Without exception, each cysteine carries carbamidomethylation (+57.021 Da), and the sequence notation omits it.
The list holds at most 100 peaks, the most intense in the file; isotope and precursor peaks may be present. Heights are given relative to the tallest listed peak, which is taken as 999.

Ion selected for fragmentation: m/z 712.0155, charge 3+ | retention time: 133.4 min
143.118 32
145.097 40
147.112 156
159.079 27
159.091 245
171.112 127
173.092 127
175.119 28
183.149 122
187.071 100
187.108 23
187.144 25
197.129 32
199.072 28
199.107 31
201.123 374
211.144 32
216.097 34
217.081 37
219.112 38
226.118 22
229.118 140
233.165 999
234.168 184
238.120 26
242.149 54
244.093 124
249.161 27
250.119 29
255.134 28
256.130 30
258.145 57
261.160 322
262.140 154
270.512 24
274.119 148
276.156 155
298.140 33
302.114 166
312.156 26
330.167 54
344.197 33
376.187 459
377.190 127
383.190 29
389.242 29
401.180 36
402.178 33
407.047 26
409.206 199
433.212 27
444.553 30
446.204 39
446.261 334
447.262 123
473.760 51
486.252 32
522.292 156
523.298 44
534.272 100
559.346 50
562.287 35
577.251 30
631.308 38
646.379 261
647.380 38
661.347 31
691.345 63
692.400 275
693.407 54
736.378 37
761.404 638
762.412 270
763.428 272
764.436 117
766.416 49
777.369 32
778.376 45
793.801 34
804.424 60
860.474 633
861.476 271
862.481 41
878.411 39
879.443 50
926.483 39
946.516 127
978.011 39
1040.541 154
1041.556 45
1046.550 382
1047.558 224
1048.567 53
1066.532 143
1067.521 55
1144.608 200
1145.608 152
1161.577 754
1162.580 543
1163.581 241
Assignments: y6 692.400 | y7 763.428 | y3 409.206 | y4 522.292 | y1 147.112 | y9 1040.541 | y2 262.140 | b2 173.092 | y7+i 764.436 | parent(2+) 1067.521 | y6+i 693.407 | y4+i 523.298 | a2 145.097 | y8 926.483 | b6-H2O 631.308 | b3-H2O 256.130
Hits:
- ATTDLFTNTENYAGIIFDK, very high, 99%
Modified residues: none
Molecular formula: C96H144N22O33
Theoretical neutral mass: 2133.0266 Da
Precursor error: -0.9 ppm
Explained intensity: 15%
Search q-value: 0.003
Protein: Dipeptidyl anminopeptidase (Bd2519, Q6MK90)
Order not fixed by the main ion series: A1-T2, T3-E10, G14-I15
Likely also present: FLDWVDSIGLEK (2+), giving b2 261.160 | y2 276.156 | b3 376.187 | y3 389.242 | y4 446.261 | y5 559.346 | y6 646.379 | y7 761.404 | y8 860.474 | y9 1046.550 | y10 1161.577

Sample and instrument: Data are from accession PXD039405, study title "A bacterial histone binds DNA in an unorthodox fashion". Sample details: organism: Bdellovibrio bacteriovorus; material: cells; extract: whole cell extract; method: Q Exactive, HCD, 120 min gradient. Digestion was done with trypsin. Precursors were fragmented using HCD.